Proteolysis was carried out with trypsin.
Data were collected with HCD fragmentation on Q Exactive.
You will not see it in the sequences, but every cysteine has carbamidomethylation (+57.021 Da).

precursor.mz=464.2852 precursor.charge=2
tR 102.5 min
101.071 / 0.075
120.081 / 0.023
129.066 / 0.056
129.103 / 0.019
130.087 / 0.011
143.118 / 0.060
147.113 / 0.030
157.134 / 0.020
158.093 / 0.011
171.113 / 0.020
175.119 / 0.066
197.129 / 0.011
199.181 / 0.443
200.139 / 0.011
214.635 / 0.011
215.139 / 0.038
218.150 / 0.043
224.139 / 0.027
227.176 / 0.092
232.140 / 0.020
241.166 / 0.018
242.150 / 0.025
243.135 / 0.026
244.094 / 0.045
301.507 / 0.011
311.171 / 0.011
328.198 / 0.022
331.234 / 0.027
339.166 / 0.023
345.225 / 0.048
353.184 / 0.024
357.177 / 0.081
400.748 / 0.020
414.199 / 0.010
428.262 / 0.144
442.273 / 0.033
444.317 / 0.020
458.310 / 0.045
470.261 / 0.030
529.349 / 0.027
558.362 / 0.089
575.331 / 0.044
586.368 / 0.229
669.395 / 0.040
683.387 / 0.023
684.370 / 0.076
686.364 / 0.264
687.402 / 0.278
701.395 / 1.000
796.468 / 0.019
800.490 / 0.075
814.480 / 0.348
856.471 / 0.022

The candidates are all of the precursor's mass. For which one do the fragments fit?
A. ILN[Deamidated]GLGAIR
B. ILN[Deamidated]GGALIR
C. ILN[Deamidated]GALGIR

Selected: C, ILN[Deamidated]GALGIR.

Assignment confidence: high
Annotated peaks: 175.119 y1 | 345.225 y3 | 458.310 y4 | 529.349 y5 | 586.368 y6 | 701.395 y7 | 814.480 y8 | 227.176 b2 | 470.261 b5 | 158.093 y1-NH3 | 328.198 y3-NH3 | 684.370 y7-NH3 | 199.181 a2 | 101.071 int GA-CO | 129.066 int GA | 143.118 int LG-CO | 171.113 int LG | 242.150 int GAL | 244.094 int N[Deamidated]GA | 357.177 int LN[Deamidated]GA